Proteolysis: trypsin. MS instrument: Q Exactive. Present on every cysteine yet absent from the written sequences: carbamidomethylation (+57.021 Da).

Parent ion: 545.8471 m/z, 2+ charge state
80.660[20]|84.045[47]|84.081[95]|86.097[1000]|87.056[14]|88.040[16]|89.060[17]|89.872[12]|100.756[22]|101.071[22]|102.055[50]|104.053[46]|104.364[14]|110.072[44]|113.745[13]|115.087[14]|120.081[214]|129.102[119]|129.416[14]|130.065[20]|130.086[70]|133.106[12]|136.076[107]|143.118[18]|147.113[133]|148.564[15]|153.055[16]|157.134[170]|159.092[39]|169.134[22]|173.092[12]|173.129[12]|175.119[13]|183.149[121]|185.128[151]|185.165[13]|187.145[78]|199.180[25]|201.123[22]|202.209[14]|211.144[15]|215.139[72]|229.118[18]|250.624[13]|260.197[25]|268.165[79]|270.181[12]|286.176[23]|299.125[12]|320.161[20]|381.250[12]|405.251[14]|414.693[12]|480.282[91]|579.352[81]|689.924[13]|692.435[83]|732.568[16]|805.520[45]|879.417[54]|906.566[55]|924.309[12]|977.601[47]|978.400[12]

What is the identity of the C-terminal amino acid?
Lysine, symbol K.

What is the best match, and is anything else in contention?
IATLLVGYLK
Confidence: very high

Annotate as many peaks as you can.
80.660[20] [?]|84.045[47] [?]|84.081[95] [immonium K-NH3]|86.097[1000] [immonium L/I]|87.056[14] [?]|88.040[16] [?]|89.060[17] [?]|89.872[12] [?]|100.756[22] [?]|101.071[22] [?]|102.055[50] [?]|104.053[46] [?]|104.364[14] [?]|110.072[44] [?]|113.745[13] [?]|115.087[14] [?]|120.081[214] [?]|129.102[119] [y(1)-H2O]|129.416[14] [?]|130.065[20] [?]|130.086[70] [y(1)-NH3]|133.106[12] [?]|136.076[107] [immonium Y]|143.118[18] [?]|147.113[133] [y(1)]|148.564[15] [?]|153.055[16] [?]|157.134[170] [a(2)]|159.092[39] [?]|169.134[22] [?]|173.092[12] [internal AT]|173.129[12] [?]|175.119[13] [?]|183.149[121] [?]|185.128[151] [b(2)]|185.165[13] [?]|187.145[78] [internal TL-CO]|199.180[25] [?]|201.123[22] [?]|202.209[14] [?]|211.144[15] [?]|215.139[72] [internal TL]|229.118[18] [?]|250.624[13] [?]|260.197[25] [y(2)]|268.165[79] [b(3)-H2O]|270.181[12] [internal LVG]|286.176[23] [b(3)]|299.125[12] [?]|320.161[20] [internal VGY]|381.250[12] [b(4)-H2O]|405.251[14] [y(3)-H2O]|414.693[12] [?]|480.282[91] [y(4)]|579.352[81] [y(5)]|689.924[13] [?]|692.435[83] [y(6)]|732.568[16] [?]|805.520[45] [y(7)]|879.417[54] [?]|906.566[55] [y(8)]|924.309[12] [?]|977.601[47] [y(9)]|978.400[12] [?]

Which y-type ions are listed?
y1, y2, y4, y5, y6, y7, y8 and y9.

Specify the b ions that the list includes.
b2 and b3.

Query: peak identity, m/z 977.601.
You are looking at y(9) at m/z 977.601, which corresponds to the last 9 residues (ATLLVGYLK), charge 1+.